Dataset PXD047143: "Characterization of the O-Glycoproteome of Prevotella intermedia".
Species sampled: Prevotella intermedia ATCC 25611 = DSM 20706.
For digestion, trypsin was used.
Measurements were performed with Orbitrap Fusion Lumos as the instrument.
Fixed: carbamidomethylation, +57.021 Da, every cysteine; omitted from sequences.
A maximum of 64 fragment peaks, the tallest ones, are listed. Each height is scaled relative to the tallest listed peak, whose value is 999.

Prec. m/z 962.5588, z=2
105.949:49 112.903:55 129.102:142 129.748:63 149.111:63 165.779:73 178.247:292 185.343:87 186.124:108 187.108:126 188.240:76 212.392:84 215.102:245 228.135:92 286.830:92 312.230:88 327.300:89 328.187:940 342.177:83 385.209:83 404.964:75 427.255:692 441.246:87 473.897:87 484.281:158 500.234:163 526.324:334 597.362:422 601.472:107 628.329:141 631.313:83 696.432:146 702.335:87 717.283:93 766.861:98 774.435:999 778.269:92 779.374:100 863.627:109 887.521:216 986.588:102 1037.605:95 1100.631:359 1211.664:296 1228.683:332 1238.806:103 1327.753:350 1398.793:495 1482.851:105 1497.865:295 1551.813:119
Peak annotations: 774.44 = y7; 887.52 = y8; 986.59 = y9; 1100.63 = y10; 1228.68 = y11; 1327.75 = y12; 1398.79 = y13; 1497.87 = y14; 215.10 = b2; 328.19 = b3; 427.26 = b4; 526.32 = b5; 597.36 = b6; 696.43 = b7; 1037.61 = b10; 129.10 = y1-H2O; 1211.66 = y11-NH3; 187.11 = a2; 228.14 = internal-VQ; 312.23 = internal-VIV; 342.18 = internal-VQN; 385.21 = internal-IPSS; 441.25 = internal-VQNV; 500.23 = internal-PSSDI; 628.33 = internal-PSSDIK
Proposed peptide: DVIVVAVQNVIPSSDIKK
Conf.: 99%
Modified residues: none; Matched intensity: 74%; Protein match: Large ribosomal subunit protein uL14 (rplN, A0A0H5B628); Neutral mass: 1923.103 Da; Peptide ends: one end was not made by the enzyme